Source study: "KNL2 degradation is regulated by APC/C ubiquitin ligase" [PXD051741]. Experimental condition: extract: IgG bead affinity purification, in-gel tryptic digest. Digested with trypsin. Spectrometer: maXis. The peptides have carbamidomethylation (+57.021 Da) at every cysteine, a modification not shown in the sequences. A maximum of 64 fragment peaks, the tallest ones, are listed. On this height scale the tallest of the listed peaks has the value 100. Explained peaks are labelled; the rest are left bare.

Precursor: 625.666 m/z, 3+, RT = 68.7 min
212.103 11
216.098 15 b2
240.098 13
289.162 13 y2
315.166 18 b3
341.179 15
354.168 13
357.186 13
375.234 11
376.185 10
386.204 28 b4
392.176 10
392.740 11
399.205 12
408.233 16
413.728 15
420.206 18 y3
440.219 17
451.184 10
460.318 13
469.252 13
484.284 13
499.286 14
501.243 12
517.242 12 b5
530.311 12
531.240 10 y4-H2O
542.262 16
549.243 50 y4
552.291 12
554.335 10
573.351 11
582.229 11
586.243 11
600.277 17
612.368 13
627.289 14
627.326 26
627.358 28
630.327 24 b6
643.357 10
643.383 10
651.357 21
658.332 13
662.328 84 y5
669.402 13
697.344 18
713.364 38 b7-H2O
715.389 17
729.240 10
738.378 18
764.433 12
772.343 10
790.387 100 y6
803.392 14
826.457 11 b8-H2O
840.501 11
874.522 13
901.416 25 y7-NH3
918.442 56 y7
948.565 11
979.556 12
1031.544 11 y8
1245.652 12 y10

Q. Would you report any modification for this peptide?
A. No reportable modification.

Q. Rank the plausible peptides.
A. {"TNVAMLTILQQLEMNR": "99%"}

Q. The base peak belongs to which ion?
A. It is y6 at m/z 790.387: the last 6 residues (QLEMNR), charge 1+.

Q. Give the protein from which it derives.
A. DExH-box ATP-dependent RNA helicase DExH12 (BRR2A, Q9SYP1), residues 534 to 549 (shared; other genes: 3).